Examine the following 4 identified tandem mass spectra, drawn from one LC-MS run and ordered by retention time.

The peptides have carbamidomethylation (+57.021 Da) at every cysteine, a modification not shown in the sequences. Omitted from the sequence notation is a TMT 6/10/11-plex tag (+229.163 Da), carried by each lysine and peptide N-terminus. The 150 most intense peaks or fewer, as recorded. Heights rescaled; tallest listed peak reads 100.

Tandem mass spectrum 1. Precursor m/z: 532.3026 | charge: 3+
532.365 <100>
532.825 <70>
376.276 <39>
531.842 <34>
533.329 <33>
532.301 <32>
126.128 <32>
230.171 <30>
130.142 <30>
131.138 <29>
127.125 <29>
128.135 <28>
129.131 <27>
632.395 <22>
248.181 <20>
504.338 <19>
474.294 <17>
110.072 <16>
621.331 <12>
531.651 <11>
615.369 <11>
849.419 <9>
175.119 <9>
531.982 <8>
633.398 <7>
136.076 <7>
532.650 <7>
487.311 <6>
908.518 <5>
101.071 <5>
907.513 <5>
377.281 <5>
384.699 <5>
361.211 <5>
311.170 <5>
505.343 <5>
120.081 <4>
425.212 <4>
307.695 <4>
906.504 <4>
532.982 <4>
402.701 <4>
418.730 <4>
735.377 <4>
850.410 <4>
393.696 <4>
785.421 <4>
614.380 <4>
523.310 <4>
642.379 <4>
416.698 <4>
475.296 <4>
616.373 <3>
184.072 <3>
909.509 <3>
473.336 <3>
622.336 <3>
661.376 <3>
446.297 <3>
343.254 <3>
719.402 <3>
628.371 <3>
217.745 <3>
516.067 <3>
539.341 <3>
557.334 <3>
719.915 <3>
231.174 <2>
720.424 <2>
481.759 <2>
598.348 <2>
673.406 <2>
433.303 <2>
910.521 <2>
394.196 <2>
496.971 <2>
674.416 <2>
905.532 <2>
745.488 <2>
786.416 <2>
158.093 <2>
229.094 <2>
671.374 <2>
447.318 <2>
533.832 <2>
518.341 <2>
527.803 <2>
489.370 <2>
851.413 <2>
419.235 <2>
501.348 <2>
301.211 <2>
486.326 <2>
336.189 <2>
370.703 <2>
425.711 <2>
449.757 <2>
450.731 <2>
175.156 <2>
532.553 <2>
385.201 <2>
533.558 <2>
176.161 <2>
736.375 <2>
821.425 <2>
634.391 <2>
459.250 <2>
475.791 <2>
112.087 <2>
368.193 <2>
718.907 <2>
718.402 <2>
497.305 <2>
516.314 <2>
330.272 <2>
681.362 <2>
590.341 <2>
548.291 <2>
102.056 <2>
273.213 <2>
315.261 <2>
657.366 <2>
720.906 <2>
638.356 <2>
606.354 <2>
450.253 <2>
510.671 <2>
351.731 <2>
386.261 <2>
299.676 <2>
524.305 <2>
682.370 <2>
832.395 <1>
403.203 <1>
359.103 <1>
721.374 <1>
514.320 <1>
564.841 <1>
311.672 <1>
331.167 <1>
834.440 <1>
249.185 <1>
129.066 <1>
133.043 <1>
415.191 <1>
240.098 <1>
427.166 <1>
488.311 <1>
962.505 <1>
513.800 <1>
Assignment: MIM[+15.9949]NNIQQK at M+1, secure
Order not shown by the fragments: none
Assigned peaks: 101.07 [imm. Q], 126.13 [tag reporter], 127.13 [tag reporter], 128.14 [tag reporter], 129.13 [tag reporter], 130.14 [tag reporter], 131.14 [tag reporter], 230.17 [intact tag], 231.17 [intact tag iso1], 361.21 [b1], 376.28 [y1], 377.28 [y1 iso1], 446.30 [a2], 474.29 [b2], 475.30 [b2 iso1], 486.33 [y2-H2O], 487.31 [y2-NH3], 488.31 [y2-NH3 iso1], 504.34 [y2], 505.34 [y2 iso1], 557.33 [b3-CH4SO], 615.37 [y3-NH3], 616.37 [y3-NH3 iso1], 621.33 [b3], 622.34 [b3 iso1], 632.40 [y3], 633.40 [y3 iso1], 671.37 [b4-CH4SO], 735.38 [b4], 736.38 [b4 iso1], 745.49 [y4], 785.42 [b5-CH4SO], 821.43 [a5], 832.40 [b5-NH3], 849.42 [b5], 962.51 [b6]

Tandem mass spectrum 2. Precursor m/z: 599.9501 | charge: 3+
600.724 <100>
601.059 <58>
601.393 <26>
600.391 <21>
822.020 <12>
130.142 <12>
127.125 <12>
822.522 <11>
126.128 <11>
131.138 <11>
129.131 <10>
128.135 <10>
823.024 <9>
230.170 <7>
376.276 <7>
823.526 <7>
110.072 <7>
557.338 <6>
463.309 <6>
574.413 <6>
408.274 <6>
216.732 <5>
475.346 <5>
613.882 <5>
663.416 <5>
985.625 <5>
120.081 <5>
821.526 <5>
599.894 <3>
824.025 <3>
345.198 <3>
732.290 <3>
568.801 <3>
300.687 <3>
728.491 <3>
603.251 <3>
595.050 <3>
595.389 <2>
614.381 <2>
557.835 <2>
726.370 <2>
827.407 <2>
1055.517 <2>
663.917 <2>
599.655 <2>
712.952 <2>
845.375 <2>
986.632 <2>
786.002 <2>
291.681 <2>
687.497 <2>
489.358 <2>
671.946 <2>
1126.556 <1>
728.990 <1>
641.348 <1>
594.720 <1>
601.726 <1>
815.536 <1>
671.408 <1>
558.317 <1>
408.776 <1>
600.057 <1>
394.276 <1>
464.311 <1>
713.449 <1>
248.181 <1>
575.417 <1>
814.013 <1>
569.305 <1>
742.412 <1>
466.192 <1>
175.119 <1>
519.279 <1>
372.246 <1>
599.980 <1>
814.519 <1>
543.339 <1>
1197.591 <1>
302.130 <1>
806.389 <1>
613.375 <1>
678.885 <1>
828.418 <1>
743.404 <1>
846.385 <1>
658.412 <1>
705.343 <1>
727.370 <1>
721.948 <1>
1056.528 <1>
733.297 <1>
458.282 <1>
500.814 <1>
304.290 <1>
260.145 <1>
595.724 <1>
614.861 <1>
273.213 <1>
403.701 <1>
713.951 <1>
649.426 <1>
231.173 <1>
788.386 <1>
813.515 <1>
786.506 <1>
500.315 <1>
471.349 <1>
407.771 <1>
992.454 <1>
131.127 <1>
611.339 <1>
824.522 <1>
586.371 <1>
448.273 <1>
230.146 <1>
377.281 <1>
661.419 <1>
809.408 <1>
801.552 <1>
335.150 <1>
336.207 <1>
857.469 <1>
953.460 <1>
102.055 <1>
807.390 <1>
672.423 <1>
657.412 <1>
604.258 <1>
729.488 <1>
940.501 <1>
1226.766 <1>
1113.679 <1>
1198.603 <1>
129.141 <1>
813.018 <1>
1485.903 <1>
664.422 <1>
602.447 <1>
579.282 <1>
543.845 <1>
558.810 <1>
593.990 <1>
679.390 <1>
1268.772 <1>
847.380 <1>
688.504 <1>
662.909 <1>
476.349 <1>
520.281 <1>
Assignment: AAM[+15.9949]ADTFLEHMCR, secure
Order not shown by the fragments: A1-A2, A4-D5
Assigned peaks: 102.06 [imm. E], 110.07 [imm. H], 120.08 [imm. F], 126.13 [tag reporter], 127.13 [tag reporter], 128.14 [tag reporter], 129.13 [tag reporter], 129.14 [tag reporter], 130.14 [tag reporter], 131.14 [tag reporter], 175.12 [y1], 230.17 [intact tag], 231.17 [intact tag iso1], 273.21 [a1], 302.13 [y4^2+], 335.15 [y2], 372.25 [b2], 466.19 [y3], 519.28 [b3], 520.28 [b3 iso1], 603.25 [y4], 604.26 [y4 iso1], 641.35 [b5-CH4SO], 705.34 [b5], 732.29 [y5], 733.30 [y5 iso1], 788.39 [b6-H2O], 806.39 [b6], 807.39 [b6 iso1], 845.38 [y6], 846.39 [y6 iso1], 847.38 [y6 iso2], 953.46 [b7], 992.45 [y7]

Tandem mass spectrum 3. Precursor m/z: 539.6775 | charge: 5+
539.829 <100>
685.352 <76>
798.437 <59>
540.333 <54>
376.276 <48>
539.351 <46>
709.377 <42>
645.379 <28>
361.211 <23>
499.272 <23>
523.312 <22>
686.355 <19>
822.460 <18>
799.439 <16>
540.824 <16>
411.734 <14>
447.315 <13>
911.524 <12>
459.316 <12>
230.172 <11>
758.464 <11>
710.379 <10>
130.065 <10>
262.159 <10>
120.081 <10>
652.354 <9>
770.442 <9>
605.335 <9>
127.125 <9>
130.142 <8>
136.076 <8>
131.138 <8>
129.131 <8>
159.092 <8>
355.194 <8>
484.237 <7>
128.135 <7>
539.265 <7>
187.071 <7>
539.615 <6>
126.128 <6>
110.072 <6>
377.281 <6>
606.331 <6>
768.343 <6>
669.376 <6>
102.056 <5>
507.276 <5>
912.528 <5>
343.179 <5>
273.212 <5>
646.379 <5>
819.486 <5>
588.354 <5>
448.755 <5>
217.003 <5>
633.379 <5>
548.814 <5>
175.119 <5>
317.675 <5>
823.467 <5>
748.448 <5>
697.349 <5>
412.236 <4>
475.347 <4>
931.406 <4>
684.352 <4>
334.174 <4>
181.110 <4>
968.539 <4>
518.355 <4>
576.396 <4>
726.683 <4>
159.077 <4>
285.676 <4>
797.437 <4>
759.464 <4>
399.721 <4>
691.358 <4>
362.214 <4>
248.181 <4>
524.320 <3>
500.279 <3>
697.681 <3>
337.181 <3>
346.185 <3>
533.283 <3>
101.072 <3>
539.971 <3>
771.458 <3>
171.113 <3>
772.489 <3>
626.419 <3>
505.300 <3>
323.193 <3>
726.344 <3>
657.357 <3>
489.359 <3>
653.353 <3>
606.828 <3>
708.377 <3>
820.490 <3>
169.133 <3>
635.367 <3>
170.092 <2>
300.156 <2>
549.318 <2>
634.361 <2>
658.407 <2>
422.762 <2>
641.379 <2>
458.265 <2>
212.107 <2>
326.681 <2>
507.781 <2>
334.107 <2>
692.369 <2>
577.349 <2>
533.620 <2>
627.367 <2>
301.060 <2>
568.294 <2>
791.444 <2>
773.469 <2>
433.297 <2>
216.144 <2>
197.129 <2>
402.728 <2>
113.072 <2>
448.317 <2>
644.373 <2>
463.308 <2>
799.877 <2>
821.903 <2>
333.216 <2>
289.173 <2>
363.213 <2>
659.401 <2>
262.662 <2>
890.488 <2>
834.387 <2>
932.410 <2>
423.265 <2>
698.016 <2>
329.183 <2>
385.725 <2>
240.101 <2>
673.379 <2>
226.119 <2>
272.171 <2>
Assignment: MPFPVNHGASSEDSLLQDAAK and a sodium ion in place of a proton (+21.982 Da), position not fixed by the fragments, probable
From protein: Ubiquitin carboxyl-terminal hydrolase isozyme L1 (Uchl1, Q00981)
Residues: 179-199
Assigned peaks: 101.07 [imm. Q], 102.06 [imm. E], 110.07 [imm. H], 120.08 [imm. F], 126.13 [tag reporter], 127.13 [tag reporter], 128.14 [tag reporter], 129.13 [tag reporter], 130.14 [tag reporter], 131.14 [tag reporter], 230.17 [intact tag], 333.22 [a1], 361.21 [b1], 362.21 [b1 iso1], 376.28 [y1], 377.28 [y1 iso1], 447.32 [y2], 448.32 [y2 iso1], 448.76 [y6^2+], 458.27 [b2], 505.30 [y7^2+], 518.36 [y3], 548.81 [y8^2+], 549.32 [y8^2+ iso1], 605.34 [b3], 606.33 [y9^2+], 606.83 [y9^2+ iso1], 697.35 [y18^3+], 697.68 [y18^3+ iso1], 698.02 [y18^3+ iso2], 799.88 [b13^2+], 821.90 [y14^2+], 834.39 [b14-H2O^2+]

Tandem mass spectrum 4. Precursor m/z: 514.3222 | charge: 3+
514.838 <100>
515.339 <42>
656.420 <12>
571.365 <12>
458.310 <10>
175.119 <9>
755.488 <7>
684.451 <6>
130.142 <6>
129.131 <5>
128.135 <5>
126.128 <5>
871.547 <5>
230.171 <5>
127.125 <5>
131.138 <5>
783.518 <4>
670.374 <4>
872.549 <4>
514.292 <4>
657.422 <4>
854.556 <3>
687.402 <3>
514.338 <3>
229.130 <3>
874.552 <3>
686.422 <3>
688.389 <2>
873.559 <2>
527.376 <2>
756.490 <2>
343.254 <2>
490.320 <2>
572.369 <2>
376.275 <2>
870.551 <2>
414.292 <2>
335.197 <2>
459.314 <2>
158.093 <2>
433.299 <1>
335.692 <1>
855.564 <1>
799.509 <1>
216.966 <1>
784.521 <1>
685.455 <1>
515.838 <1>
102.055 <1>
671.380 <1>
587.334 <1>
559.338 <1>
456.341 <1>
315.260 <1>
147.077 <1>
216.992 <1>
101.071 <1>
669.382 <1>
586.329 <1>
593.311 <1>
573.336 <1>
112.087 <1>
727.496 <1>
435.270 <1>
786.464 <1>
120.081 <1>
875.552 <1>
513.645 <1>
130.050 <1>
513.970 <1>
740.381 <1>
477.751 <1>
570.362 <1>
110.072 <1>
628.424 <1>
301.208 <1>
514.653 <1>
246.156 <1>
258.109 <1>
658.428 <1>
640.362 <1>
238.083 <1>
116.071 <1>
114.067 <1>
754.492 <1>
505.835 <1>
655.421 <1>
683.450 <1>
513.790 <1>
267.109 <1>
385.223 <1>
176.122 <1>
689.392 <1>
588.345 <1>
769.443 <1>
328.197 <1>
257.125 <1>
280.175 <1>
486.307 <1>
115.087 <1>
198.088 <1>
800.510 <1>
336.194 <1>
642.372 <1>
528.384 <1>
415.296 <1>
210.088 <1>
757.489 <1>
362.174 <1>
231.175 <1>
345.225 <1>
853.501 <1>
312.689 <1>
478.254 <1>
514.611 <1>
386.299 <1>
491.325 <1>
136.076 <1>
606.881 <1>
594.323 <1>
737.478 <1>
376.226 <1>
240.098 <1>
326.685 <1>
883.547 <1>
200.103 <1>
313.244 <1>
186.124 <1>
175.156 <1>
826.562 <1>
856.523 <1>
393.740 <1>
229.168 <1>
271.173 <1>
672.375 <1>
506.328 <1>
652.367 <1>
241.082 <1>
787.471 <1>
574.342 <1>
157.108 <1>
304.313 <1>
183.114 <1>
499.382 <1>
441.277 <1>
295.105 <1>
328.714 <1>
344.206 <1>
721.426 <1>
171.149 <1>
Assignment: ALLEVVQS[-18.0106]GGK, probable
Order not shown by the fragments: none
Assigned peaks: 101.07 [imm. Q], 102.06 [imm. E], 126.13 [tag reporter], 127.13 [tag reporter], 128.14 [tag reporter], 129.13 [tag reporter], 130.14 [tag reporter], 131.14 [tag reporter], 230.17 [intact tag], 231.18 [intact tag iso1], 271.17 [y4-H2O^2+], 280.18 [y4^2+], 301.21 [b1], 335.20 [y5-H2O^2+], 335.69 [y5-NH3^2+], 336.19 [y5-NH3^2+ iso1], 344.21 [y5^2+], 376.28 [y1], 385.22 [y6-NH3^2+], 386.30 [a2], 393.74 [y6^2+], 414.29 [b2], 415.30 [b2 iso1], 433.30 [y2], 490.32 [y3], 491.33 [y3 iso1], 499.38 [a3], 527.38 [b3], 528.38 [b3 iso1], 559.34 [y4], 628.42 [a4], 656.42 [b4], 657.42 [b4 iso1], 658.43 [b4 iso2], 669.38 [y5-H2O], 670.37 [y5-NH3], 671.38 [y5-NH3 iso1], 687.40 [y5], 727.50 [a5], 737.48 [b5-H2O], 755.49 [b5], 756.49 [b5 iso1], 757.49 [b5 iso2], 769.44 [y6-NH3], 786.46 [y6], 787.47 [y6 iso1], 826.56 [a6], 854.56 [b6], 855.56 [b6 iso1]

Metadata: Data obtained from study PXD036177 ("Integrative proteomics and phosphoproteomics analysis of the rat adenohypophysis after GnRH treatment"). The specimen is from Rattus norvegicus. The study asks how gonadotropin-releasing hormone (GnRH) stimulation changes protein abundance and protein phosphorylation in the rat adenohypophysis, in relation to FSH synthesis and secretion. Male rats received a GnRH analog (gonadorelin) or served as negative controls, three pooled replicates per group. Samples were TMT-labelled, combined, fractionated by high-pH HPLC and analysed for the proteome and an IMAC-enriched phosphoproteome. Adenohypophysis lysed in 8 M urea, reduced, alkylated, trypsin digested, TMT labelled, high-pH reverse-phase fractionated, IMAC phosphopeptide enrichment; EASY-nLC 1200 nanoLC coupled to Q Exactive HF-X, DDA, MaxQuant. The sample: material: adenohypophysis; multiplexed conditions: negative control and GnRH (gonadorelin) treated. Enzyme: trypsin. The technique used to fragment the peptides was HCD.